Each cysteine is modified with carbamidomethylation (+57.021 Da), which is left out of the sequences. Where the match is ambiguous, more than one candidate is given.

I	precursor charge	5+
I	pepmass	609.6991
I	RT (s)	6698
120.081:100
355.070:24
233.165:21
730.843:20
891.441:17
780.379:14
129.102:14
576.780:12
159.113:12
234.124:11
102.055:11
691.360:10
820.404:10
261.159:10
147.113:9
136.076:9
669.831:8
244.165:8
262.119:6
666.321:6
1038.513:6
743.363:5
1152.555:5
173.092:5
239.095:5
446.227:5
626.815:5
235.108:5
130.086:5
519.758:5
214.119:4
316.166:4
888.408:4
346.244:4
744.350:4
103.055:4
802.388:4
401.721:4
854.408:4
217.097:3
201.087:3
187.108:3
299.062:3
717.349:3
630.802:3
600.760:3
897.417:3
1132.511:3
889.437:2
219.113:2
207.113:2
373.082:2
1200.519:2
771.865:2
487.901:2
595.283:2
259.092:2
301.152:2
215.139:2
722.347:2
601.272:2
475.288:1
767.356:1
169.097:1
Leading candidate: FLEEAKNHYQAEVFSVNFAESEEAKK
Confidence: 0.99
Also possible: -
Modified residues: none
Elemental formula: C137H202N34O45
Monoisotopic mass: 3043.4563 Da
Mass error: +0.9 ppm
Matched intensity: 80%
Backbone bonds with an ion: 14 of 25
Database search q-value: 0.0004
Precursor neutral mass: 3043.459 Da
Stretches of unproven order: F1-L2, E3-Q10, S15-V16, S21-E22, A24-K25
Peak identities:
- 102.06: Imm-E
- 120.08: Imm-F
- 129.10: y1-H2O+
- 130.09: y1-NH3+
- 136.08: Imm-Y
- 147.11: y1+
- 159.11: internal SV-CO
- 169.10: internal SV-H2O
- 173.09: internal EA-CO
- 187.11: internal SV
- 201.09: internal EA
- 207.11: internal FS-CO
- 214.12: internal VN
- 217.10: internal FS-H2O
- 219.11: internal FA
- 233.17: a2+
- 234.12: internal NF-CO
- 235.11: internal FS
- 259.09: internal EE
- 261.16: b2+
- 262.12: internal NF
- 301.15: internal SVN
- 346.24: y3+
- 446.23: y8++
- 475.29: y4+
- 519.76: y9++
- 576.78: y10++
- 630.80: b10++
- 666.32: b11++
- 669.83: y12++
- 691.36: y6+
- 730.84: b12++
- 743.36: y13++
- 771.87: b13-NH3++
- 780.38: b13++
- 802.39: y7-H2O+
- 820.40: y7+
- 891.44: y8+
- 1038.51: y9+
- 1152.56: y10+

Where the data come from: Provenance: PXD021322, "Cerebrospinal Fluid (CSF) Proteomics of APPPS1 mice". The sample was prepared from Mus musculus. Experimental condition: material: cerebrospinal fluid; time: adult. Cleaved with trypsin. Instrument: Q Exactive (fragmentation by HCD).